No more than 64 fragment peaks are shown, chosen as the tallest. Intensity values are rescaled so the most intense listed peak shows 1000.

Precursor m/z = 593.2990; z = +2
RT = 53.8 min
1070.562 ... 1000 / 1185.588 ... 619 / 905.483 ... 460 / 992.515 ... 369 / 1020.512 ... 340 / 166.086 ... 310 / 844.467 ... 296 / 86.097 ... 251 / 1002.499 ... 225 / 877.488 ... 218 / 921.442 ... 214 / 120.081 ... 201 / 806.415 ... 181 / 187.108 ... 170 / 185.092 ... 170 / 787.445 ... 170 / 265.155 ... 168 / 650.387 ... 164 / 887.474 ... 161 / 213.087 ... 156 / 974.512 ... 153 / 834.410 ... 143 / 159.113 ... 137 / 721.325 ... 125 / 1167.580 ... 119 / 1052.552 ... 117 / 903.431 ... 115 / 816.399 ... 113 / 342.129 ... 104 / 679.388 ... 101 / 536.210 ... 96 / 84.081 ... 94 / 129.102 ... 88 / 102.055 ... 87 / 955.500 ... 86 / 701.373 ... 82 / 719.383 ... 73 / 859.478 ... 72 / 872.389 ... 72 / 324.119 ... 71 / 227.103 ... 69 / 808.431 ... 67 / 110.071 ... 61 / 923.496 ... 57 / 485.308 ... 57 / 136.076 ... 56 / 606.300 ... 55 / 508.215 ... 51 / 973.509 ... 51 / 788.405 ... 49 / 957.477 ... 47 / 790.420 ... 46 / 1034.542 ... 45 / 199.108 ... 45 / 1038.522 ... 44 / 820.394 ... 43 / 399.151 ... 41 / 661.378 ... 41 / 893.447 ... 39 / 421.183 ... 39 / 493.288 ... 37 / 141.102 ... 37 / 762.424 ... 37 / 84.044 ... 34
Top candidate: DPEGHGKISVF [very high, 99%]
Calculated mass: 1184.5826 Da
Mass error: +0.7 ppm
Bonds covered: 9 of 10
From protein: Dystrobrevin alpha (DTNA, Q9Y4J8)
Protein positions: 120-130
Species: Homo sapiens
Residues whose order the peaks leave open: G6-K7
Fragment assignments: imm. E-H2O 84.04; imm. K-NH3 84.08; imm. L/I 86.10; imm. E 102.06; imm. H 110.07; imm. F 120.08; internal SV-CO 159.11; y1 166.09; a2 185.09; internal SV 187.11; internal PE-CO 199.11; b2 213.09; internal PE 227.10; y2 265.16; b3-H2O 324.12; b3 342.13; b4 399.15; internal PEGH 421.18; a5 508.22; b5 536.21; internal PEGHGK 606.30; y6 650.39; b7 721.33; y7 787.45; a8 806.42; b8-H2O 816.40; b8 834.41; y8 844.47; a9 893.45; b9-H2O 903.43; b9 921.44; y9-H2O 955.50; y9 973.51; a10 992.52; b10-H2O 1002.50; b10 1020.51; y10-H2O 1052.55; y10 1070.56; prec 1185.59

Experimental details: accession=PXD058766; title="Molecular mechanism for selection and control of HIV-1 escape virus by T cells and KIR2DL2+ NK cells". The study's record names Homo sapiens and Human immunodeficiency virus 1. Sample details: strain: CD4.221-C*12:02; material: B lymphoblastoid cells; treatment: HIV-1 NL4-3 PolV472A infection; genotype: virus Pol V472A mutant; time: 3 days post infection; extract: HLA class I peptides (W6/32 immunoprecipitation); fraction: odd fraction pool. Keep in mind that nobody digested this sample with a protease before measuring it. Note that the instrument was Q Exactive HF.